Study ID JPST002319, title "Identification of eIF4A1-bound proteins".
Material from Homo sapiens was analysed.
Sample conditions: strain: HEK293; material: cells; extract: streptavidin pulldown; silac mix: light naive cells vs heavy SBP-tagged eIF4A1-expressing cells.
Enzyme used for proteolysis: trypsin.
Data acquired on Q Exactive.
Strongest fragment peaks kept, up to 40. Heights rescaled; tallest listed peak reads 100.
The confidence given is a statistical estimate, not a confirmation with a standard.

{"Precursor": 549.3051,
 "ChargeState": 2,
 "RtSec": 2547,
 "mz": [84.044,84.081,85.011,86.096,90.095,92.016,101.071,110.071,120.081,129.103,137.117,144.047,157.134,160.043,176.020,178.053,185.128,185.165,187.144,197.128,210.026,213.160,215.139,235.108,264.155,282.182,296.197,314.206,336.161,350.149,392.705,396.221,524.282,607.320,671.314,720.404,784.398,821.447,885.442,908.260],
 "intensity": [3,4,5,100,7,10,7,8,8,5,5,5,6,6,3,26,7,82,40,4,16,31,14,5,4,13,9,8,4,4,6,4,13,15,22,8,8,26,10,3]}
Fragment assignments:
185.128 y1
282.182 y2
396.221 y3
524.282 y4
671.314 y5
336.161 y5^2
784.398 y6
392.705 y6^2
885.442 y7
213.160 b2
314.206 b3
607.320 y5-CH4SO
720.404 y6-CH4SO
821.447 y7-CH4SO
296.197 b3-H2O
185.165 a2
187.144 IT-CO internal
197.128 IT-H2O internal
215.139 IT internal
84.044 imm. Q-NH3
86.096 imm. L/I
101.071 imm. Q
First choice: VITIM(ox)QNPR(+10)
Probability correct: 99%
Other possibilities: none
Modified residues: oxidation on M5 and a heavy SILAC label on R9
Elemental formula: C40[13C]6H82N10[15N]4O14S
Theoretical neutral mass: 1096.5938 Da
Precursor error: +1.7 ppm
Explained intensity: 77%
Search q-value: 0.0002
Protein match: Small ribosomal subunit protein uS13 (RPS18, P62269)
Taxon: Homo sapiens
Order taken from the database: V1-I2